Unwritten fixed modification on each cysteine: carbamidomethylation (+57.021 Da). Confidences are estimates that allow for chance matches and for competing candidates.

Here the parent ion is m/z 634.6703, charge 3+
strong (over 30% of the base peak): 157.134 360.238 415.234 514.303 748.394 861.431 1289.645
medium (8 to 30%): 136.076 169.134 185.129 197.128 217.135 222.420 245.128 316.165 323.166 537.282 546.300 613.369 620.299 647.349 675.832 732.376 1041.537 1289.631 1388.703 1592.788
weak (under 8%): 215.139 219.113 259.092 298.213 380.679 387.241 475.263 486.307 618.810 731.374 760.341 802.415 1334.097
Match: VPFAVVGAGNEITTADGRK
Match confidence: strong
PTMs: none
Calculated monoisotopic mass: 1901.0007 Da
Measured neutral mass: 1900.989 Da
Residues the ladder does not order: V1-P2, F3-A4, G7-E11, G17-K19
Identified fragments: a2 (169.134), b2 (197.128), IT internal (215.139), PF-CO internal (217.135), FA internal (219.113), PF internal (245.128), PFA internal (316.165), y3 (360.238), a4 (387.241), b4 (415.234), y4 (475.263), a5 (486.307), b5 (514.303), y5 (546.300), b6 (613.369), y6 (647.349), y7-NH3 (731.374), y7 (748.394), b11 (1041.537), y13 (1289.645), y14 (1388.703)

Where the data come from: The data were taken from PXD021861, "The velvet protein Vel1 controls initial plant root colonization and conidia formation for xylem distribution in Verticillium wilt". Sample organism: Verticillium dahliae JR2. Proteolysis: trypsin. MS instrument: Q Exactive HF. Multiply charged fragments may be listed at their singly charged m/z, since the data were charge-deconvoluted.